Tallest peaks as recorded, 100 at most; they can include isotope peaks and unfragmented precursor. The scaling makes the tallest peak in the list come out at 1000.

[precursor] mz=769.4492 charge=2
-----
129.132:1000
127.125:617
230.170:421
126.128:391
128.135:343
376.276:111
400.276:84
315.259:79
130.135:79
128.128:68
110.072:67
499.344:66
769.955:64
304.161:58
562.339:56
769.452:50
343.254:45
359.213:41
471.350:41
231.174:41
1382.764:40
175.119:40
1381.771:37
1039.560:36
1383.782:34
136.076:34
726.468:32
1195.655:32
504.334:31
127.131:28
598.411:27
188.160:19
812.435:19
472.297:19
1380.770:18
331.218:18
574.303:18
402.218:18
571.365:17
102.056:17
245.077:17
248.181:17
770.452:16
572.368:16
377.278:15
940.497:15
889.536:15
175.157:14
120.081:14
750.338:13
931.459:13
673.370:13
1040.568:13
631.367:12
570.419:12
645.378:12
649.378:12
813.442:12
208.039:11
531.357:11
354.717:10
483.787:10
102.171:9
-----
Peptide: [TMT6plex]-IGVVQYSGEK[TMT6plex] [0.99]
Modified residues: a TMT 6/10/11-plex tag on the N-terminus and a TMT 6/10/11-plex tag on K10 | Molecular formula: C64[13C]8H118N14[15N]2O20 | Calculated monoisotopic mass: 1536.8917 Da | Error: -5.1 ppm | Explained intensity: 86% | Bonds covered: 8 of 9 | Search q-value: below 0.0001 | Protein: Collagen alpha-1(VI) chain (col6a1, A0AB32U3A8) | Protein's organism: Danio rerio
Fragment assignments:
* 376.276 = y1
* 562.339 = y3
* 649.378 = y4
* 812.435 = y5
* 940.497 = y6
* 1039.560 = y7
* 1195.655 = y9
* 343.254 = b1
* 400.276 = b2
* 499.344 = b3
* 598.411 = b4
* 726.468 = b5
* 889.536 = b6
* 631.367 = y4-18
* 315.259 = a1
* 471.350 = a3
* 570.419 = a4
* 769.452 = precursor(2+)
* 102.056 = immonium E
* 136.076 = immonium Y
* 230.170 = cleaved tag
* 126.128 = reporter ion
* 127.125 = reporter ion
* 127.131 = reporter ion
* 128.128 = reporter ion
* 128.135 = reporter ion
* 129.132 = reporter ion
* 130.135 = reporter ion
* 231.174 = cleaved tag iso1
* 377.278 = y1 iso1
* 769.955 = precursor(2+) iso1
* 770.452 = precursor(2+) iso2
* 813.442 = y5 iso1
* 1040.568 = y7 iso1

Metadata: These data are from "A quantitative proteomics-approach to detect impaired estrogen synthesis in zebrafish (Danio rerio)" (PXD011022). The sample originates from Danio rerio. Sample details: material: testis; time: 21 days exposure. Proteins were subjected to digestion with trypsin. For these measurements the instrument was Q Exactive.